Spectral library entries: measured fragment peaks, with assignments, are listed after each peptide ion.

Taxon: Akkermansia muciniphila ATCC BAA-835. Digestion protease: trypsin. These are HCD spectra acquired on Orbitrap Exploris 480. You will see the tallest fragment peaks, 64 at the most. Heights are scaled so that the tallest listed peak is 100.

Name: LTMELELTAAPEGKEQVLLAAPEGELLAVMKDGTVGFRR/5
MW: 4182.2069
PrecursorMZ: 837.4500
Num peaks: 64
104.053 4 M immonium
109.785 3
109.840 3
129.102 5
187.144 8 a2
215.139 10 b2
227.103 4 int. PE
243.134 3 int. EL
261.091 3 int. ME
328.170 4 b3-H2O
396.727 3 y7++
475.222 6 b4
492.759 4
533.302 3
588.309 4 b5
659.020 45 y18+++
668.862 5 y12++
669.337 6
682.700 11 y19+++
699.341 4 b6-H2O
717.348 6 b6
725.402 6 y13++
740.388 3
768.388 8
781.946 5 y14++
792.448 10 y7
793.442 6
828.453 4
828.944 9
830.432 3 b7
831.438 6
831.760 3
839.432 4
846.471 3 y15++
871.435 10 b16++
874.979 15 y16++
881.472 8
912.464 4 b17-NH3++
913.472 5 b8-H2O
920.974 10 b17++
931.486 4 b8
939.501 10 y17++
945.472 3
952.507 4
977.517 4 b18++
979.012 4 y18-H2O++
984.514 4 b9-H2O
988.026 100 y18++
994.553 5
1002.520 4 b9
1023.548 24 y19++
1037.566 11 y29+++
1059.069 30 y20++
1061.579 6
1065.587 6
1073.550 5 b10
1115.610 14 y21++
1118.572 6
1118.957 5
1119.274 4
1136.627 6
1172.148 6 y22++
1183.608 4
1184.579 3
Assignment confidence: very high, 99%